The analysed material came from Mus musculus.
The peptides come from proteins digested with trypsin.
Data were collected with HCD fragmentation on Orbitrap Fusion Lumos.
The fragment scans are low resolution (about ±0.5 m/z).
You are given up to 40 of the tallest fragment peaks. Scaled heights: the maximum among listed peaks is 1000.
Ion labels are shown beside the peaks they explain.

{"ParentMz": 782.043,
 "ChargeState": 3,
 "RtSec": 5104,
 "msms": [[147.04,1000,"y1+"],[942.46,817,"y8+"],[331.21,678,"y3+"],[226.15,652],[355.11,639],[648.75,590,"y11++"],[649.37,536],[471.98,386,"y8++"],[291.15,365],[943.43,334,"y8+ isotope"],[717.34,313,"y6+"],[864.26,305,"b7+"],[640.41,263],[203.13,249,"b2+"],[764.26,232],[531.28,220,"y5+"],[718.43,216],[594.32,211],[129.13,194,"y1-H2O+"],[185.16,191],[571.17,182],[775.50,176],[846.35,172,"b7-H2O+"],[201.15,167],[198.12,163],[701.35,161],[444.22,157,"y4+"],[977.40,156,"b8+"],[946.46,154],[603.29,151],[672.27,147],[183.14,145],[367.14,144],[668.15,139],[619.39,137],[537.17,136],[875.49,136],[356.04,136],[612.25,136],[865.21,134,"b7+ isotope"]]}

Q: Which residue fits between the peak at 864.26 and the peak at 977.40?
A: Difference 113.14, in line with leucine or isoleucine (L/I) (residue mass 113.08).

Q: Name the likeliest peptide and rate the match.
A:
1. DSM(ox)QKEELAPQEPQWSLPSK | firm, 99%

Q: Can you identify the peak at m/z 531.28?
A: The ion at m/z 531.28 is y5+, corresponding to the last 5 residues (SLPSK), charge 1+.